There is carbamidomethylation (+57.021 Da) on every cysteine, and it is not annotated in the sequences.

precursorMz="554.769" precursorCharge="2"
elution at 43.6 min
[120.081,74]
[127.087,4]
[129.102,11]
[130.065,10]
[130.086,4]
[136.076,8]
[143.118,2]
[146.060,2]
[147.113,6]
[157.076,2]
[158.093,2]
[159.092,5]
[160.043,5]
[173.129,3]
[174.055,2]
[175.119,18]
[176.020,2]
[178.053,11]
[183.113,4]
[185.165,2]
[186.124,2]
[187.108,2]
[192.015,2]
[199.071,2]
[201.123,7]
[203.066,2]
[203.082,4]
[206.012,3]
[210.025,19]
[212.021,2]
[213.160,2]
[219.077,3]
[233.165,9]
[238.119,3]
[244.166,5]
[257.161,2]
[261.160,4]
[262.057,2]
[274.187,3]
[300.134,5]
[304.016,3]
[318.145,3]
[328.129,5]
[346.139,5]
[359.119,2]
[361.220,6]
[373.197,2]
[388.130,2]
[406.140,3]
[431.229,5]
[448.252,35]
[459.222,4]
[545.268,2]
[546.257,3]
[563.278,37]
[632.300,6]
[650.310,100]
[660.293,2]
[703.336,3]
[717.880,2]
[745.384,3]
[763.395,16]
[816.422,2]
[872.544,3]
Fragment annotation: y1+ = 175.119, y2+ = 274.187, y3+ = 361.220, y4+ = 448.252, y5+ = 563.278, y6+ = 650.310, y7+ = 763.395, b2+ = 199.071, b3+ = 346.139, b4+ = 459.222, b5+ = 546.257, y1-NH3+ = 158.093, y2-NH3+ = 257.161, y4-NH3+ = 431.229, y5-H2O+ = 545.268, y6-H2O+ = 632.300, y7-H2O+ = 745.384, y7-H2O++ = 373.197, b3-H2O+ = 328.129, a3+ = 318.145, int(LS-CO) = 173.129, int(LS-H2O) = 183.113, int(SV) = 187.108, int(LS) = 201.123, int(SD) = 203.066, int(FL-CO) = 233.165, int(FL) = 261.160, imm(F) = 120.081
Leading candidate: (pyro)-QSFLSDSSVR
Probability: 0.99
Molecular formula: C47H73N13O18
Source protein: NACHT, LRR and PYD domains-containing protein 7 (NLRP7, Q8WX94)
Position in protein: 684-693
Organism: Homo sapiens
Residues whose order the peaks leave open: Q1-S2

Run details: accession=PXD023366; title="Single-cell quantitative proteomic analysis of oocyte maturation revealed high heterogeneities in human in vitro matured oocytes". The sample comes from Homo sapiens. Proteolysis: trypsin. The spectra come from Q Exactive HF, and fragmentation was by HCD.